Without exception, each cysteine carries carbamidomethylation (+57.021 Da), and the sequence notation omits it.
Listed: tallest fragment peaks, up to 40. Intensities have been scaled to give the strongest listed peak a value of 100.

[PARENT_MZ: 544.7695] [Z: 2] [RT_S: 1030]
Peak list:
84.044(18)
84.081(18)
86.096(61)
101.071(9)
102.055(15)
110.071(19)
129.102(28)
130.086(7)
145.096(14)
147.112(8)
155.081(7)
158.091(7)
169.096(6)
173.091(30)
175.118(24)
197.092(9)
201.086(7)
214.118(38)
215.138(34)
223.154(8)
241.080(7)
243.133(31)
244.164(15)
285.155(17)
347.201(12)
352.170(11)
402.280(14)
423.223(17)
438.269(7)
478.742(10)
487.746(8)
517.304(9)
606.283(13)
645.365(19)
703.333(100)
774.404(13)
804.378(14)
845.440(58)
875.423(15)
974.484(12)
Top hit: TAAPEHTSFK
Certainty: 60%
Other contenders: NVDKNDVER, 10%
More than one sequence is compatible with the scan.
Observed mass: 1087.524 Da
Fragment matches, assuming the first:
147.112 → y1
173.091 → b2
129.102 → y1-H2O
130.086 → y1-NH3
155.081 → b2-H2O
145.096 → a2
84.044 → E-H2O immonium
84.081 → K-NH3 immonium
102.055 → E immonium
110.071 → H immonium

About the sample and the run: Origin (species): Mytilus edulis. Experimental condition: material: digestive gland mitochondria; extract: phosphoprotein enrichment; treatment: normoxic control. Protease for the digest: trypsin. Analysis was carried out on Q Exactive.